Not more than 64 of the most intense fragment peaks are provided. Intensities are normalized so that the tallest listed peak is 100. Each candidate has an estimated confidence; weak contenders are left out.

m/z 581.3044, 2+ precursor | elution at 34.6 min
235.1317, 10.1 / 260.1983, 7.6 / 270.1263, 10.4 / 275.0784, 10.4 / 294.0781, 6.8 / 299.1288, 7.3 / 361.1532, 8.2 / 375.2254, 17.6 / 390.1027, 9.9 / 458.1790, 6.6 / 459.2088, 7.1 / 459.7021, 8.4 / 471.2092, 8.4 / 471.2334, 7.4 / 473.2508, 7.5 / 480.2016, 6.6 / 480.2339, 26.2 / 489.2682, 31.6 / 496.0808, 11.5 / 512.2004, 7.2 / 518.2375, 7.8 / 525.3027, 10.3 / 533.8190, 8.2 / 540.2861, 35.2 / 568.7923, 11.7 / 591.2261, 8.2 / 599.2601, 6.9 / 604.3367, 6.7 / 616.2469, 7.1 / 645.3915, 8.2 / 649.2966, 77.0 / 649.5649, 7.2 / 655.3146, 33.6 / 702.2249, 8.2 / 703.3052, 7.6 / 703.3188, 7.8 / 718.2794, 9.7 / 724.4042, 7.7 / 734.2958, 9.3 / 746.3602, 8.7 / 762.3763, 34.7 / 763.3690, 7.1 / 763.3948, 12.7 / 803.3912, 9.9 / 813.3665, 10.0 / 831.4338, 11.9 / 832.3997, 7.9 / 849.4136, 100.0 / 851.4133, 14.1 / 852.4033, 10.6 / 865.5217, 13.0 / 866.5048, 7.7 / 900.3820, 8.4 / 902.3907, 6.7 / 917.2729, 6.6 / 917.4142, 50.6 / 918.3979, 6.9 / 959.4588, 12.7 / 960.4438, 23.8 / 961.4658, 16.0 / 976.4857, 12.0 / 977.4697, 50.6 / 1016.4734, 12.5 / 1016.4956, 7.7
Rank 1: ALQSLC[Carbamidomethyl]NDLK
Assignment confidence: 0.99
Molecular formula: C48H84N14O17S
Theoretical neutral mass: 1160.5860 Da
Mass error: +7.1 ppm
Backbone bonds with an ion: 7 of 9
Precursor neutral mass: 1160.594 Da
Order not fixed by the main ion series: A1-L2, L9-K10
Fragment annotation:
- y2, 260.1983
- int C[Carbamidomethyl]N, 275.0784
- int SLC[Carbamidomethyl], 361.1532
- y3, 375.2254
- y8-H2O²⁺, 480.2339
- y4, 489.2682
- y5, 649.2966
- b6-H2O, 655.3146
- y6, 762.3763
- y7-NH3, 832.3997
- y7, 849.4136
- b8, 902.3907
- y8-H2O, 959.4588
- y8-NH3, 960.4438
- y8, 977.4697

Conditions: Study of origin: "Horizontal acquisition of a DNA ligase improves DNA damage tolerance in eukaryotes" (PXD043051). Sample origin: Adineta vaga. Recorded for this sample: material: whole animal soluble protein extract. Digestion enzyme: trypsin. Measured on timsTOF Pro.